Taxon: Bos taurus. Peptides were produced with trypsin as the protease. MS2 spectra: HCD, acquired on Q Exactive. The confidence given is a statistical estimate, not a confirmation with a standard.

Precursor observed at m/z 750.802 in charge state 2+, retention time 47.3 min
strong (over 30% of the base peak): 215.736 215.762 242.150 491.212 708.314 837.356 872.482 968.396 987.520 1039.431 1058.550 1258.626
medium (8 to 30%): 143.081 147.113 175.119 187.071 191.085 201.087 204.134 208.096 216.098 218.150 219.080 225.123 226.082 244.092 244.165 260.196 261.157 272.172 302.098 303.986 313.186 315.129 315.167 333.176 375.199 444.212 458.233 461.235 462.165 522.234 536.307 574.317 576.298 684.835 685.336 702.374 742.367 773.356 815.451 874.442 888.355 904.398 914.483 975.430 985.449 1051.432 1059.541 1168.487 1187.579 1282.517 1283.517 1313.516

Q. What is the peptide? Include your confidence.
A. SMNEAMEWM(ox)NNK 99%

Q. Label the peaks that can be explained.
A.
y8: 1039.431
y7: 968.396
y5: 708.314
y6: 837.356
y1: 147.113
a2: 191.085
int NEA: 315.129
y8-CH4SO: 975.430
y4: 522.234
b2: 219.080
y10 isotope: 1283.517
y7-CH4SO: 904.398
b4: 462.165
y6-CH4SO: 773.356
y10: 1282.517
y9: 1168.487
y2: 261.157
y3: 375.199
y4-CH4SO: 458.233

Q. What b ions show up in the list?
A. b2 and b4.

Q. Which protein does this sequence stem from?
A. Heat shock 70 kDa protein 4 (HSPA4, E1BBY7), residues 737 to 748.

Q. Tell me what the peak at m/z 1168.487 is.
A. The peak at m/z 1168.487 belongs to y9, i.e. the last 9 residues (EAMEWMNNK), charge 1+.